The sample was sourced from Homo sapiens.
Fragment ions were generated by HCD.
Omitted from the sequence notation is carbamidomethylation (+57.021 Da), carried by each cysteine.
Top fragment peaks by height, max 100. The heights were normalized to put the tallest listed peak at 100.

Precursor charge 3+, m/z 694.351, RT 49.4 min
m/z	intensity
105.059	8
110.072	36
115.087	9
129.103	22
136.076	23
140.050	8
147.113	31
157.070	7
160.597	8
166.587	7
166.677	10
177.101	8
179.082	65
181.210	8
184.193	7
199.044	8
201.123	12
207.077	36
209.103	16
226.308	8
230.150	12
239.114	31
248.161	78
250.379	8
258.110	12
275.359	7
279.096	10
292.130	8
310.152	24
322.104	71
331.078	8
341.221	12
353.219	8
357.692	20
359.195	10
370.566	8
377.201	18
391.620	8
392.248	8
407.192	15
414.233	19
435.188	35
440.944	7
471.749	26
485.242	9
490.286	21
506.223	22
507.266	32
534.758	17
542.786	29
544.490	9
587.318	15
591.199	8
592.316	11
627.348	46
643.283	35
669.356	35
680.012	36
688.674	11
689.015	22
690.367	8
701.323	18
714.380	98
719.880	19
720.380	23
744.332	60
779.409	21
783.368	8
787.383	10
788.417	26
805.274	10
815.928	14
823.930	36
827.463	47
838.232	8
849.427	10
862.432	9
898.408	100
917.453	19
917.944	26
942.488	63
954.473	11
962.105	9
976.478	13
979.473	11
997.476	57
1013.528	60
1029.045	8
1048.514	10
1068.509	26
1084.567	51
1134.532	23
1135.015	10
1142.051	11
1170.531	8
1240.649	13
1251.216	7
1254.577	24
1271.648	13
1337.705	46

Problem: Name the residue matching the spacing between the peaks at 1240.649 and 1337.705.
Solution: The gap comes to 97.056. The residue that fits is proline (P), residue mass 97.053.

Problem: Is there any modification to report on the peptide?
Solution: Yes - carbamylation on the N-terminus.

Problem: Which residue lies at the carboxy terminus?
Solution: Residue: lysine (K).

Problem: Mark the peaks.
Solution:
y1	147.113
y2	248.161
y3	377.201
y4	490.286
y5	627.348
y6	714.380
y6(2+)	357.692
y7	827.463
y7(2+)	414.233
y8	942.488
y8(2+)	471.749
y9	1013.528
y9(2+)	507.266
y10	1084.567
y10(2+)	542.786
y11(2+)	592.316
y12	1240.649
y13	1337.705
y13(2+)	669.356
y14(2+)	719.880
y15(2+)	788.417
y16(2+)	823.930
y17(3+)	587.318
b1	207.077
b2	322.104
b3	435.188
b4	506.223
b5	643.283
b6	744.332
b8	898.408
b9	997.476
b10	1068.509
b10(2+)	534.758
b12	1254.577
y1-H2O	129.103
y2-H2O	230.150
y3-H2O	359.195
y15-H2O(2+)	779.409
b9-H2O	979.473
b15-H2O(2+)	787.383
a1	179.082
a3	407.192
precursor-NH3(3+)	688.674
int(LS)	201.123
int(AH)	209.103
int(HT)	239.114
int(AAD)	258.110
int(AHT)	310.152
H immonium	110.072
Y immonium	136.076
y14(2+) 13C	720.380

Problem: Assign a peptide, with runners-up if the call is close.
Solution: (carb)-YDIAHTPGVAADLSHIETK
Estimated probability: 0.99
Next best: n/a